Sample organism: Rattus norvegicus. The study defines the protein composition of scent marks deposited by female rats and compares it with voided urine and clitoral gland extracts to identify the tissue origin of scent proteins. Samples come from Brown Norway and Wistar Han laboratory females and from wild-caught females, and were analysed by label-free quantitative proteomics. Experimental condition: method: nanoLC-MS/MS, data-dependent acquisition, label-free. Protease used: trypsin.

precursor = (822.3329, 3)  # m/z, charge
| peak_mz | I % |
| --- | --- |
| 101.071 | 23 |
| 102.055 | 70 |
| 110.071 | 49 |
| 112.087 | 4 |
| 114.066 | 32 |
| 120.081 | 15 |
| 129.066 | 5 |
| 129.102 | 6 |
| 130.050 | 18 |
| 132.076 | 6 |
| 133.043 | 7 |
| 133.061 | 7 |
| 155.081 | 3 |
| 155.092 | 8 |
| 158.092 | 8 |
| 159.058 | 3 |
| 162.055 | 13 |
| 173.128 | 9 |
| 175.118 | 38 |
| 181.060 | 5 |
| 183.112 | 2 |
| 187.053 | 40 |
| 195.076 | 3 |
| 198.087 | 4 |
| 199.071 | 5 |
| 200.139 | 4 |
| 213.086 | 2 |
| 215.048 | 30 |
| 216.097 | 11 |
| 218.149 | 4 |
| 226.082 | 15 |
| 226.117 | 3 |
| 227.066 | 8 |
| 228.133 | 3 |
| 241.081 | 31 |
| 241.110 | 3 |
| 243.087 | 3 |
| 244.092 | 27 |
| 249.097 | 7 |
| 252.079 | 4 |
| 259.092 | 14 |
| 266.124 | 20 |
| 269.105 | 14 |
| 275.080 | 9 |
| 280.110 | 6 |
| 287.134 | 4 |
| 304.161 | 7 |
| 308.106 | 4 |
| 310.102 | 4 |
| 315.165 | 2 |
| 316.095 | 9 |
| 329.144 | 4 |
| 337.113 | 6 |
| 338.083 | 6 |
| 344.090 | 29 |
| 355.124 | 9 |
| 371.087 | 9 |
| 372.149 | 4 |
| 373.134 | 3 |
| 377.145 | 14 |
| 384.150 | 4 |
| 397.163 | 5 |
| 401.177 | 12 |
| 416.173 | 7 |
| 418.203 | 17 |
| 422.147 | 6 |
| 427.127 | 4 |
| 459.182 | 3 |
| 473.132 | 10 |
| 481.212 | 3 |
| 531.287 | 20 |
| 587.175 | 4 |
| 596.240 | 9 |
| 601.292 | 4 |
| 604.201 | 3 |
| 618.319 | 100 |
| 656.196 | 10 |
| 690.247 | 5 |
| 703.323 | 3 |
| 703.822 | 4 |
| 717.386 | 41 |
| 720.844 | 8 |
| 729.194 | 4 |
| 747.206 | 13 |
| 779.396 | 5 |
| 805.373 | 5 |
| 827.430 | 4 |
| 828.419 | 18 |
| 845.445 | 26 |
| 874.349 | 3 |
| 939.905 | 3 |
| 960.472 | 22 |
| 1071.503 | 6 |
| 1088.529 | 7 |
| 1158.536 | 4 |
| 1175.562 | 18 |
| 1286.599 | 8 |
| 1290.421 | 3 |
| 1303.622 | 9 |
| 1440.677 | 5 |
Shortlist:
#1 C(+39.99)AEENC(+57.02)FMHQSQDQVSLNER [0.75]
Identified fragments: 175.118: y1, 304.161: y2, 418.203: y3, 531.287: y4, 618.319: y5, 717.386: y6, 845.445: y7, 960.472: y8, 1088.529: y9, 1175.562: y10, 1303.622: y11, 1440.677: y12, 720.844: y12++, 939.905: y15++, 215.048: b2, 344.090: b3, 473.132: b4, 587.175: b5, 747.206: b6, 1290.421: b10, 158.092: y1-NH3, 287.134: y2-NH3, 401.177: y3-NH3, 601.292: y5-NH3, 827.430: y7-H2O, 828.419: y7-NH3, 1071.503: y9-NH3, 1158.536: y10-NH3, 1286.599: y11-NH3, 729.194: b6-H2O, 187.053: a2, 316.095: a3, 198.087: int. QS-H2O, 200.139: int. QV-CO, 216.097: int. QS, 226.082: int. EN-H2O, 228.133: int. QV, 241.081: int. EE-H2O, 241.110: int. MH-CO, 244.092: int. EN, 259.092: int. EE, 266.124: int. HQ, 269.105: int. MH, 275.080: int. NC(+57.02), 280.110: int. C(+57.02)F-CO, 308.106: int. C(+57.02)F, 315.165: int. QVS, 355.124: int. EEN-H2O, 372.149: int. QDQ, 373.134: int. EEN, 397.163: int. MHQ, 416.173: int. FMH, 422.147: int. NC(+57.02)F, 459.182: int. QSQD, 481.212: int. HQSQ, 101.071: immonium Q, 102.055: immonium E, 110.071: immonium H, 112.087: immonium R-NH3, 120.081: immonium F, 133.043: immonium C(cam)